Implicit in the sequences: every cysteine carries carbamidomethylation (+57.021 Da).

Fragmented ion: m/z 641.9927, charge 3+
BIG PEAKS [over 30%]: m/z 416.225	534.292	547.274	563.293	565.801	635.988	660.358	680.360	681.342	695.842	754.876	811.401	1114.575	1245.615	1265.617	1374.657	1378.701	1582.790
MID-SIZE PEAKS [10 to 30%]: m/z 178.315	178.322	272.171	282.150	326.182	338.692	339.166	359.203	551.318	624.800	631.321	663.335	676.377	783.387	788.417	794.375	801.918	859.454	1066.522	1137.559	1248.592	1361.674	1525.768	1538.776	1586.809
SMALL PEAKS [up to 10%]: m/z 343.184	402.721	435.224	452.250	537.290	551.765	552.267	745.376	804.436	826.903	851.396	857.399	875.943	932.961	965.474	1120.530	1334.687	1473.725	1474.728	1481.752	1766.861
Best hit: TGYLVEMGPTAQIFGSPR
Est. probability: 0.99
Modified residues: none
Elemental formula: C86H134N22O26S
Precursor error: +0.1 ppm
Matched intensity: 81%
Bonds covered: 15 of 17
Order taken from the database: T1-Y3
Annotation: y2 at 272.171; y5^2+ at 282.150; y6^2+ at 338.692; c3 at 339.166; z3 at 343.184; y3 at 359.203; y7^2+ at 402.721; y4 at 416.225; b4 at 435.224; c4 at 452.250; b5 at 534.292; y10^2+ at 537.290; z5 at 547.274; c5 at 551.318; y5 at 563.293; y11^2+ at 565.801; y12^2+ at 631.321; precursor-H2O^3+ at 635.988; z6 at 660.358; b6 at 663.335; y6 at 676.377; c6 at 680.360; y13^2+ at 695.842; y14^2+ at 745.376; z7 at 788.417; b7 at 794.375; y15^2+ at 801.918; y7 at 804.436; c7 at 811.401; b8 at 851.396; z8 at 859.454; c9 at 965.474; c10 at 1066.522; z11 at 1114.575; b11 at 1120.530; c11 at 1137.559; z12 at 1245.615; b12 at 1248.592; c12 at 1265.617; b13 at 1361.674; z13 at 1374.657; c13 at 1378.701; z14 at 1473.725; z14+H at 1474.728; c14 at 1525.768; c15 at 1582.790; z15 at 1586.809; c17 at 1766.861

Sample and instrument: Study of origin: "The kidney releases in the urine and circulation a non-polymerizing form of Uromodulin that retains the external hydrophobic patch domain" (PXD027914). The sample: organism: Homo sapiens; method: Orbitrap Fusion Lumos, trypsin digest, EThcD. The proteins underwent trypsin digestion. The peptide ions were fragmented by EThcD.